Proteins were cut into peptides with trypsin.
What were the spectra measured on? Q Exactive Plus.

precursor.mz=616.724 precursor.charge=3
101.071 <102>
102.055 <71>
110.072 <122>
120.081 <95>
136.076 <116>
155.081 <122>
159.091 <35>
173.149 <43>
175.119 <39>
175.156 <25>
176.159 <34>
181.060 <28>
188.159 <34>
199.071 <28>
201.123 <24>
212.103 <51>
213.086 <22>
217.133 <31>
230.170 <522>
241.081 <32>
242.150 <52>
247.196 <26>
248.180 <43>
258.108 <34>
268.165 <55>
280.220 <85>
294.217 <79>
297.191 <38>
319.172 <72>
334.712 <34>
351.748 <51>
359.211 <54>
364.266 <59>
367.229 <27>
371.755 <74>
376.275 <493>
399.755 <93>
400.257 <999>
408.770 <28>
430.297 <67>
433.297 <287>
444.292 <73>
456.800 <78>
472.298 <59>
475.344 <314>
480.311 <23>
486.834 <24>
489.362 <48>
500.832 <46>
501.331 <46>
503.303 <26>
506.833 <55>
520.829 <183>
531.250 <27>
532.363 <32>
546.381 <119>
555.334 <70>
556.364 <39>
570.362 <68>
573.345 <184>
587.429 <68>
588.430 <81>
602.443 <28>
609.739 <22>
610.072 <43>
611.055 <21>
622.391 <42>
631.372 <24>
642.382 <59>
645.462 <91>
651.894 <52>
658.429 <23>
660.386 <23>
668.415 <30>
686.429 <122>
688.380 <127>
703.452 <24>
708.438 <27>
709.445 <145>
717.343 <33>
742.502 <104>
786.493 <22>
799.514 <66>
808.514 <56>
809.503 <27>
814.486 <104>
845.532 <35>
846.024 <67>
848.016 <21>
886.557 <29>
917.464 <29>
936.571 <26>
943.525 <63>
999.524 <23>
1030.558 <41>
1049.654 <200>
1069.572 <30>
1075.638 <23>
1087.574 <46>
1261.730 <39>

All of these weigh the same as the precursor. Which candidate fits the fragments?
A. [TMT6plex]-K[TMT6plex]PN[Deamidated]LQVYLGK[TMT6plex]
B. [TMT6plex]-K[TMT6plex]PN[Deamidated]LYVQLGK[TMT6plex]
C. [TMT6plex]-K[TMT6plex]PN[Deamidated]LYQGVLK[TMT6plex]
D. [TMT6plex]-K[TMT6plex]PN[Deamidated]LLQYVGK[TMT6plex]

(A)
Matches (b and y ions) = 18 for A, 15 for B, 14 for C and 13 for D.

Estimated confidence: 98%
Fragment ions: y1 at 376.275, y2 at 433.297, y3 at 546.381, y4 at 709.445, y5 at 808.514, y6 at 936.571, y7 at 1049.654, y9 at 1261.730, y9++ at 631.372, b1 at 587.429, b1++ at 294.217, b3 at 799.514, b3++ at 400.257, b4++ at 456.800, b5++ at 520.829, b6++ at 570.362, b7++ at 651.894, b8++ at 708.438, Q immonium at 101.071, Y immonium at 136.076, cleaved tag at 230.170